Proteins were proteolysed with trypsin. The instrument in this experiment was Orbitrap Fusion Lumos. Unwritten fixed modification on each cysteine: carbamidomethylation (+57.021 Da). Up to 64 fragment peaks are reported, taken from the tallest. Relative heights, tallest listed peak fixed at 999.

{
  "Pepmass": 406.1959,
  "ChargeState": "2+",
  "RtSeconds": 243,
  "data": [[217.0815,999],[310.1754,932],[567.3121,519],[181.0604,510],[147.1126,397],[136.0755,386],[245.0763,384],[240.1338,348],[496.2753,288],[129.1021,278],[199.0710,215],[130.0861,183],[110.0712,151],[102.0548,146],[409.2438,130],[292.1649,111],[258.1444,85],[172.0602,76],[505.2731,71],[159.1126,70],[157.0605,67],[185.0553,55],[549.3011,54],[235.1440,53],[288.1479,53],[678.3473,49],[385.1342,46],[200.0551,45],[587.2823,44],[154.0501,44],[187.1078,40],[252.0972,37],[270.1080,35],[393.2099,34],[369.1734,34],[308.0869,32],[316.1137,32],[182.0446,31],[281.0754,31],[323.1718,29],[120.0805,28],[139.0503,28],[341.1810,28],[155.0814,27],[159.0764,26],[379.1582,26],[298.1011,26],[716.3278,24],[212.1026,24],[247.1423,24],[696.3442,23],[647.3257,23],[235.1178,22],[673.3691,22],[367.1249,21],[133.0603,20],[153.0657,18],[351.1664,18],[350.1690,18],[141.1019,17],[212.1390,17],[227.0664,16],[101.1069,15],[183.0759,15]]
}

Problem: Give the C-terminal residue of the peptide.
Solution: The residue is lysine (K).

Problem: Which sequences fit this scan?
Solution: DEASVYK
Probability: 99%

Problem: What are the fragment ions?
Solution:
101.1069  imm(K)
102.0548  imm(E)
129.1021  y1-H2O
130.0861  y1-NH3
136.0755  imm(Y)
147.1126  y1
159.0764  internal AS
159.1126  internal SV-CO
187.1078  internal SV
217.0815  a2
227.0664  b2-H2O
240.1338  internal ASV-H2O
245.0763  b2
258.1444  internal ASV
292.1649  y2-H2O
298.1011  b3-H2O
310.1754  y2
316.1137  b3
350.1690  internal SVY
385.1342  b4-H2O
409.2438  y3
496.2753  y4
549.3011  y5-H2O
567.3121  y5
678.3473  y6-H2O

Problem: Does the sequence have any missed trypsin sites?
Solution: No missed cleavages.

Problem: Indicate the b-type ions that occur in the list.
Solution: b2 and b3.

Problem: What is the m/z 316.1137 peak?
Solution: The peak at m/z 316.1137 comes from b3, that is, the first 3 residues (DEA), charge 1+.